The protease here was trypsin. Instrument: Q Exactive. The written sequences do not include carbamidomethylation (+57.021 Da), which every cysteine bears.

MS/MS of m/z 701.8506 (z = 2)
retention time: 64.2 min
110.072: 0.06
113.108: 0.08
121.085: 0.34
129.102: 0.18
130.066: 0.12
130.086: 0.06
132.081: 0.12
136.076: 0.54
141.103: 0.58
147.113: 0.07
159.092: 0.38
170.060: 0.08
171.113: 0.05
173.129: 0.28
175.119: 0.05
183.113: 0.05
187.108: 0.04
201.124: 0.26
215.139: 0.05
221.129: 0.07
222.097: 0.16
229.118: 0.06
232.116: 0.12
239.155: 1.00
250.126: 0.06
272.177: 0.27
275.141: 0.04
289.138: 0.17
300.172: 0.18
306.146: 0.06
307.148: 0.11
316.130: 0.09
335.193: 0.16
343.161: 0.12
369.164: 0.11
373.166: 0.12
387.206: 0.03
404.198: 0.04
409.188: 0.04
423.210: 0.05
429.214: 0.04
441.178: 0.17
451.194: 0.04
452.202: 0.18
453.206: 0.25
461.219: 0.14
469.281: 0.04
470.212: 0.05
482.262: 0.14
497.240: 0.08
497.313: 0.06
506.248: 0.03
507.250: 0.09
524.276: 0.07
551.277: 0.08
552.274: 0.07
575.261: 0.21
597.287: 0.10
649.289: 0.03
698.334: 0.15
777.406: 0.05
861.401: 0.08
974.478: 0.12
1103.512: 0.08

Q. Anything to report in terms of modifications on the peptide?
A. No, there is none to report.

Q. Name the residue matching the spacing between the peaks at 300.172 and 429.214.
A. Gap of 129.042 observed, consistent with residue mass 129.043 for glutamate (E).

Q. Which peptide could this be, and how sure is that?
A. IWELYTDFSTK [secure, 99%]

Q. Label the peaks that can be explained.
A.
ion	m/z
y1	147.113
y3	335.193
y4	482.262
y5	597.287
y6	698.334
y7	861.401
y8	974.478
y9	1103.512
y9++	552.274
b2	300.172
b3	429.214
y1-H2O	129.102
y1-NH3	130.086
a2	272.177
imm Y	136.076
imm W	159.092

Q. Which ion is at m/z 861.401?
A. Peak m/z 861.401 -> y7: the last 7 residues (YTDFSTK), charge 1+.

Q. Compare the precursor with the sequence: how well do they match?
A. From the calculated m/z, 701.8481, an error of +3.6 ppm follows.

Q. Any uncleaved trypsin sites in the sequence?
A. Missed cleavages: none.